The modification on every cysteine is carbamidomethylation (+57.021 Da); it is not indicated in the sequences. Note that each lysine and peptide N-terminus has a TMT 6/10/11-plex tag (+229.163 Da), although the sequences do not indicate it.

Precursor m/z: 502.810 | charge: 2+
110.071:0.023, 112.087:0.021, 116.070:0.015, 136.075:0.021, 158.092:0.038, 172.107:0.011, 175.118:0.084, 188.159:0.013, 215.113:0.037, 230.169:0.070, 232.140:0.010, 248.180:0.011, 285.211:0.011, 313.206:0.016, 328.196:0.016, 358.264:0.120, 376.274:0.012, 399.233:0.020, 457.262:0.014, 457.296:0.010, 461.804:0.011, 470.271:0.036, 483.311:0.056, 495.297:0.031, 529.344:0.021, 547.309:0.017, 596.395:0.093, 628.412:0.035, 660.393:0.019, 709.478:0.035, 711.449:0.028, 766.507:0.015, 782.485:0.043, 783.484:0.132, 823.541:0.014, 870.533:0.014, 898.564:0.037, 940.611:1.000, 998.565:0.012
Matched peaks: 175.118 is y1 +R, 232.140 is y2 +G, 529.344 is y5 +ALL, 628.412 is y6 +V, 547.309 is b3 +M[Oxidation]VA, 660.393 is b4 +L, 158.092 is y1-NH3, 215.113 is y2-NH3, 328.196 is y3-NH3, 483.311 is b3-CH4SO, 596.395 is b4-CH4SO, 709.478 is b5-CH4SO, 112.087 is Imm-R-NH3, 230.169 is intact tag
Sequence: M[Oxidation]VALLGR
Conf.: 0.90
Other contenders: nothing close
PTMs: oxidation on M1 | Calculated mass: 1003.6051 Da | Intensity explained: 25% | Bonds covered: 6 of 6 | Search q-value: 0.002 | Taxon: Nematostella vectensis | Neutral mass: 1003.605 Da

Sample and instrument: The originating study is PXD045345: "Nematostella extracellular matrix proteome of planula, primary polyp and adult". Taxonomy: Nematostella vectensis. Sample details: material: decellularized mesoglea (extracellular matrix). Proteins were subjected to digestion with trypsin. Acquired on Q Exactive.